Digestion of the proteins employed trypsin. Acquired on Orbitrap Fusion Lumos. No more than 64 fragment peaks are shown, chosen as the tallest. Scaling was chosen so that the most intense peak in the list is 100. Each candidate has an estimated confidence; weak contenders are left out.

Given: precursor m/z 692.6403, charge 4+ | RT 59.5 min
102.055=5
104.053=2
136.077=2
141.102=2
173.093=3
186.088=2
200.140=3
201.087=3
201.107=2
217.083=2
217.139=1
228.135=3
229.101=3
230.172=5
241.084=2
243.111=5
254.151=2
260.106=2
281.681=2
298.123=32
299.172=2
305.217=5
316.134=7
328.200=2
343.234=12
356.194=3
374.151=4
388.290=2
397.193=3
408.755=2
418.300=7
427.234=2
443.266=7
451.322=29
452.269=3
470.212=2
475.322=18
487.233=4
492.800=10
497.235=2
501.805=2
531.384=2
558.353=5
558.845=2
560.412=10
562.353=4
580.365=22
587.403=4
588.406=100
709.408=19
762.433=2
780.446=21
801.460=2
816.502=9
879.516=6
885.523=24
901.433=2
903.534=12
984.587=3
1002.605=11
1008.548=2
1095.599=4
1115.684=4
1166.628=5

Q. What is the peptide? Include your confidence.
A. {"[+304.2071]-LGIPMSVLMGANIASEVAEEK[+304.2071]": 0.99}

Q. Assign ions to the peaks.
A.
ion	m/z
b3	588.41
internal PMS-H2O	298.12
y1	451.32
b6-H2O	885.52
y2	580.37
y4	780.45
y3	709.41
b2	475.32
b6	903.53
b7	1002.61
a3	560.41
b5	816.50
internal PMS	316.13
b1	418.30
y5	879.52
whole tag	305.22
internal GAN	243.11
y8	1166.63
immonium E	102.06
b8	1115.68
y2-H2O	562.35
y7	1095.60
internal MGAN	374.15
internal AE	201.09
b7-H2O	984.59
internal AE-CO	173.09
internal GANI	356.19
internal NI-CO	200.14
internal NI	228.14
internal PM	229.10
internal ANI	299.17
y2-H2O 2+	281.68
internal SE	217.08
internal AN	186.09
internal MGA	260.11
y6	1008.55
y4-H2O	762.43
internal PM-CO	201.11
immonium M	104.05

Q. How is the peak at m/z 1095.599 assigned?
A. That's y7 at m/z 1095.599, in other words the last 7 residues (SEVAEEK), charge 1+.

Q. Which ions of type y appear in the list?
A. y1, y2, y3, y4, y5, y6, y7 and y8.

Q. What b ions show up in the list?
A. b1, b2, b3, b5, b6, b7 and b8.